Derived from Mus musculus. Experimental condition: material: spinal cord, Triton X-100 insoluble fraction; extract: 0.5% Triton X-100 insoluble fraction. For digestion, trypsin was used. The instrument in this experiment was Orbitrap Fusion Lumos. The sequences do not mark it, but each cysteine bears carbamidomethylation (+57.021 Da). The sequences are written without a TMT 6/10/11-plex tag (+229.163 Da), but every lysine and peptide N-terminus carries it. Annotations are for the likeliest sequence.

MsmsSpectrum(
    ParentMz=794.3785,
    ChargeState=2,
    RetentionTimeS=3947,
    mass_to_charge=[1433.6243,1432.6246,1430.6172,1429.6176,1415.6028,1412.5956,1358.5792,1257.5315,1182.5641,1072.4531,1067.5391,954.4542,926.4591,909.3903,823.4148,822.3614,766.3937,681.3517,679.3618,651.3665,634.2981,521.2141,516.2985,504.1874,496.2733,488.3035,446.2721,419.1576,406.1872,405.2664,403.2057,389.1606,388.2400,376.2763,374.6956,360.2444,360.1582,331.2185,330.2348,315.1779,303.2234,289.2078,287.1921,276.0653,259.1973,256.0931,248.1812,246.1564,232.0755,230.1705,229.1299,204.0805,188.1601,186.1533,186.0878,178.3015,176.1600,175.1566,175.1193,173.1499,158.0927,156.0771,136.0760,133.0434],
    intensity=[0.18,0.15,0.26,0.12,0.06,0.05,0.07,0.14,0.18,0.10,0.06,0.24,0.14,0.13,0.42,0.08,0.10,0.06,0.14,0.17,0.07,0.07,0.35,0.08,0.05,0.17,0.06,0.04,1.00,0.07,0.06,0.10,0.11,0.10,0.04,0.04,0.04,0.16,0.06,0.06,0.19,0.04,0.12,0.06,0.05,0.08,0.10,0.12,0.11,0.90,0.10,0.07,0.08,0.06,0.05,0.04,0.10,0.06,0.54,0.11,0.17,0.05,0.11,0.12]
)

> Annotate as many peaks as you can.
175.12 [y1+] | 246.16 [y2+] | 406.19 [y3+] | 521.21 [y4+] | 634.30 [y5+] | 822.36 [y7+] | 909.39 [y8+] | 1072.45 [y9+] | 1257.53 [y11+] | 331.22 [b1+] | 388.24 [b2+] | 516.30 [b3+] | 679.36 [b4+] | 766.39 [b5+] | 823.41 [b6+] | 954.45 [b7+] | 1067.54 [b8+] | 1182.56 [b9+] | 158.09 [y1-NH3+] | 229.13 [y2-NH3+] | 389.16 [y3-NH3+] | 504.19 [y4-NH3+] | 303.22 [a1+] | 360.24 [a2+] | 488.30 [a3+] | 651.37 [a4+] | 926.46 [a7+] | 186.09 [internal-GQ] | 204.08 [internal-CA-CO] | 232.08 [internal-CA] | 276.07 [internal-DC] | 360.16 [internal-MLD] | 133.04 [C(cam) immonium] | 136.08 [Y immonium] | 230.17 [cleaved tag]

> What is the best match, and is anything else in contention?
1) TGQYSGMLDCAR (confidence 99%)

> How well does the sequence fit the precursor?
Calculation gives m/z 794.3765, hence an error of +2.5 ppm.

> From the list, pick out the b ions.
b1, b2, b3, b4, b5, b6, b7, b8 and b9.

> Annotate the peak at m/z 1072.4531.
m/z 1072.4531 corresponds to y9+, i.e. the last 9 residues (YSGMLDCAR), charge 1+.

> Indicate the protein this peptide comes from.
Mitochondrial adenyl nucleotide antiporter SLC25A25 (Slc25a25, A2ASZ8), residues 313 to 324.